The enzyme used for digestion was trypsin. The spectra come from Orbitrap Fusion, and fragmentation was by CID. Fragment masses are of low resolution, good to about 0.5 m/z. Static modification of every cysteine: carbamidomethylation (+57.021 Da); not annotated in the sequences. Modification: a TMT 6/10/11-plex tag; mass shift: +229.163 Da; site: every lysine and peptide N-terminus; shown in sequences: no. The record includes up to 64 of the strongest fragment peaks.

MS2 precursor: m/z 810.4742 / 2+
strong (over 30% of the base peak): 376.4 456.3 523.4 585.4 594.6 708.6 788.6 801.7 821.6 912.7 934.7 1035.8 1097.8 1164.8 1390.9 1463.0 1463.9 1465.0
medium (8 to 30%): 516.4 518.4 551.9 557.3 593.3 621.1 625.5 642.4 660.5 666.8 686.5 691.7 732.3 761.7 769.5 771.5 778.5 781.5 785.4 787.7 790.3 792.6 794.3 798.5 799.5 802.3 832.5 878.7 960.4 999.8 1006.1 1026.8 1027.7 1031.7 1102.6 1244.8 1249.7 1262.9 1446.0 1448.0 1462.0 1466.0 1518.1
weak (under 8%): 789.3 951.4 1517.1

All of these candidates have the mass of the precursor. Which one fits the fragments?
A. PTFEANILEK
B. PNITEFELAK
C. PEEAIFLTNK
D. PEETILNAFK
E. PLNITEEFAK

D = PEETILNAFK. The b and y ion matches total 3 for A, 2 for B, 8 for C, 17 for D and 4 for E.

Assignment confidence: 99%
Ions assigned: 376.4 -> y1 | 523.4 -> y2 | 594.6 -> y3 | 708.6 -> y4 | 821.6 -> y5 | 934.7 -> y6 | 1035.8 -> y7 | 518.4 -> y7²⁺ | 1164.8 -> y8 | 456.3 -> b2 | 585.4 -> b3 | 686.5 -> b4 | 799.5 -> b5 | 912.7 -> b6 | 1026.8 -> b7 | 1097.8 -> b8 | 1244.8 -> b9 | 781.5 -> b5-H2O | 557.3 -> a3 | 771.5 -> a5 | 801.7 -> precursor-H2O²⁺ | 1027.7 -> b7 iso1